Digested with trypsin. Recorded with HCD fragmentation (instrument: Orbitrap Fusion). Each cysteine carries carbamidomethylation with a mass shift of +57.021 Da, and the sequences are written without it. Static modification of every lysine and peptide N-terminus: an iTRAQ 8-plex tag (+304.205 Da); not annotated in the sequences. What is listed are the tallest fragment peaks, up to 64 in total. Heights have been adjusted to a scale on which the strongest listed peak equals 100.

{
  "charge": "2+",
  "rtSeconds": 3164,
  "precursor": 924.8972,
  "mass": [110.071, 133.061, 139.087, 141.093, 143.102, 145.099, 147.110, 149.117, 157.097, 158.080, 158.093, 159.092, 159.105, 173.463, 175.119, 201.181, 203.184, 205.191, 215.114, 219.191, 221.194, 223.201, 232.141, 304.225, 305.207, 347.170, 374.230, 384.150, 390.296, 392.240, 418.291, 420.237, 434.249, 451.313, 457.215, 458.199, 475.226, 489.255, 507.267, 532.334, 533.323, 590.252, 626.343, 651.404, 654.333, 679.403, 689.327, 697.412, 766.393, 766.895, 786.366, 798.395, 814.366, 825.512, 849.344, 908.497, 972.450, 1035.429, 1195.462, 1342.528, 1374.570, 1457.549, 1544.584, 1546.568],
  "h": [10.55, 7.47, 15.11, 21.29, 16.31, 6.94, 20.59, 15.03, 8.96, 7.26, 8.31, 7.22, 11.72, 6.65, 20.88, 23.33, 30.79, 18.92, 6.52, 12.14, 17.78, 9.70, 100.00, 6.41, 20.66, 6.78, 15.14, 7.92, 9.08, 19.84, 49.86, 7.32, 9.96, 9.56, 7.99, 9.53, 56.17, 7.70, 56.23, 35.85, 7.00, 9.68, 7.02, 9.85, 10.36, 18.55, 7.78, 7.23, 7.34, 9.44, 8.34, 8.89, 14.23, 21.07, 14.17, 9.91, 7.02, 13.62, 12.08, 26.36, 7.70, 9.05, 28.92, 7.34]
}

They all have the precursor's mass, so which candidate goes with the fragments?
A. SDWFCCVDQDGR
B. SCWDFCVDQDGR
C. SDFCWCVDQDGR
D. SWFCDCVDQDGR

Best fit: C

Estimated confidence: high, 99%
Marked peaks:
158.093 → y1-NH3
159.092 → W immonium
175.119 → y1
215.114 → y2-NH3
232.141 → y2
347.170 → y3
392.240 → b1
457.215 → y4-H2O
458.199 → y4-NH3
475.226 → y4
489.255 → b2-H2O
507.267 → b2
590.252 → y5
626.343 → a3
654.333 → b3
689.327 → y6
814.366 → b4
849.344 → y7
1035.429 → y8
1195.462 → y9
1342.528 → y10
1374.570 → b8
1457.549 → y11